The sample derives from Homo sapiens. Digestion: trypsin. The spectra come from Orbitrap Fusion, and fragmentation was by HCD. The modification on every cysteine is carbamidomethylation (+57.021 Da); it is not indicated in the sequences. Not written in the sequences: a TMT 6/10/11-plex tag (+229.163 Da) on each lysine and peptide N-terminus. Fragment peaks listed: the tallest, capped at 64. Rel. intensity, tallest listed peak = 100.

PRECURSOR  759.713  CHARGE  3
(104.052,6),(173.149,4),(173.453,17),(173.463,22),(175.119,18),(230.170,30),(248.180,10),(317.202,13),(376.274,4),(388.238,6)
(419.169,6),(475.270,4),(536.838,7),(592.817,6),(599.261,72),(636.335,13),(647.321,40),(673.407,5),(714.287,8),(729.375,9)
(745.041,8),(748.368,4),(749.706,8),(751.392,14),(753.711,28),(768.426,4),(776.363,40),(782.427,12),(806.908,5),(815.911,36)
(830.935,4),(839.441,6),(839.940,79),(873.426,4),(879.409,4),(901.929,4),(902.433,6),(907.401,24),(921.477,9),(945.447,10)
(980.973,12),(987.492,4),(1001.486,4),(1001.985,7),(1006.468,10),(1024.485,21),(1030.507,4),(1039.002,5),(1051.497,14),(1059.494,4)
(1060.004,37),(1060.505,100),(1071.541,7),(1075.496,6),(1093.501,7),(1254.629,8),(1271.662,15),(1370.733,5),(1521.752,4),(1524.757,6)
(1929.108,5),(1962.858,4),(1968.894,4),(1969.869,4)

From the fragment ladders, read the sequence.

The precursor is at m/z 759.713, its charge is 3+, and its neutral mass is 2276.117 Da.

The y-ion series, read from the C-terminus, with a start of 19.018 (water plus a proton):
y1 175.119: +156.101 = R
y(n) 599.261: +424.142 = unidentified residues
y(n) 714.287: +115.026 = D
y(n) 1071.541: +357.254 = K(+229.16)
y(n) 1271.662: +200.121 = maybe L/I + S, or T + V; order not shown
y(n) 1370.733: +99.071 = V
MH+ - last y ion: 906.39 = unidentified residues

b ladder as read from the N-terminus, with a proton (1.007) as the base:
b1 317.202: +316.195 = S with the terminal +229.16
b2 388.238: +71.036 = A
b3 475.270: +87.032 = S
b5 647.321: +172.051 = maybe D + G; order not shown
b6 776.363: +129.042 = E
b7 907.401: +131.038 = M
b8 1006.468: +99.067 = V
b9 1093.501: +87.033 = S

b 1093.501 plus y 1071.541 differs from the neutral mass plus two protons by 113.09 = L/I

Together the steps give SAS(172.051 Da)EMVSLKD(424.142 Da)R, with each open stretch written as its mass. Any L could be I.

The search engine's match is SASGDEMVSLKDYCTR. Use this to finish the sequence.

172.051 = GD (calculated 172.048)
424.142 = YC(cam)T (calculated 424.142)
Peptide mass: 2276.118 Da (calculated).

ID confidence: 99%
Explained peaks: 839.940 is b12++ | 599.261 is y4 | 776.363 is b6 | 647.321 is b5 | 815.911 is y11++ | 230.170 is tag ion | 753.711 is prec-H2O+++ | 907.401 is b7 | 175.119 is y1 | 1271.662 is y8 | 751.392 is y10++ | 317.202 is b1 | 636.335 is y8++ | 782.427 is b11++ | 980.973 is y15++ | 1006.468 is b8 | 945.447 is y14++ | 921.477 is b13++ | 1254.629 is y8-NH3 | 714.287 is y5 | 1071.541 is y6 | 1093.501 is b9 | 1001.985 is b14++ isotope | 104.052 is immonium M | 419.169 is y3-NH3 | 1075.496 is b9-H2O | 902.433 is y13++ isotope | 592.817 is y7++ | 388.238 is b2 | 673.407 is internal SLKD | 1370.733 is y9 | 806.908 is y11-H2O++ | 879.409 is a7 | 1001.486 is b14++ | 901.929 is y13++ | 748.368 is a6 | 475.270 is b3 | 873.426 is y12++ | 830.935 is b12-H2O++